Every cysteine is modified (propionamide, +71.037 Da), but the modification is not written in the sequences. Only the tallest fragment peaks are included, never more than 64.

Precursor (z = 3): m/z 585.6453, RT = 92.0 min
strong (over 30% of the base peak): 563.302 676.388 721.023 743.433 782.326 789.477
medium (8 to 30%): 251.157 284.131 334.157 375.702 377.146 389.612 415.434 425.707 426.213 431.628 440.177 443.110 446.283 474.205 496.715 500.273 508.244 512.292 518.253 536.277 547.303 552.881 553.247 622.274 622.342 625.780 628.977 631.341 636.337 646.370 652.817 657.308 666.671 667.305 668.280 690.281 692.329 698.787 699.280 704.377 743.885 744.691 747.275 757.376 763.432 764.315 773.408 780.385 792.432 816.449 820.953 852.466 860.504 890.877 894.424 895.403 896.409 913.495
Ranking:
* N(+0.98)GGLGHMNIALLSDLTK (possible)
* NGGLGHMN(+0.98)IALLSDLTK (possible)
Same sequence; the site is what is uncertain.
Fragment annotation, taking the likeliest candidate:
ion	m/z
y5	563.30
b7	668.28
y6	676.39
y14 2+	763.43
b8-H2O	764.32
b8	782.33
y7	789.48
y8	860.50
b9	895.40

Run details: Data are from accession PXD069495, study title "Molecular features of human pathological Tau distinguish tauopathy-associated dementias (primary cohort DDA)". Derived from Homo sapiens. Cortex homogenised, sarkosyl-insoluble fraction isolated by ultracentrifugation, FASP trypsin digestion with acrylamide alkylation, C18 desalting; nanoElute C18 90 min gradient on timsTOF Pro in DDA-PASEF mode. Sample details: material: cerebral cortex; clinical group: Alzheimer disease; extract: sarkosyl-insoluble fraction. The peptides come from proteins digested with trypsin. MS instrument: timsTOF Pro.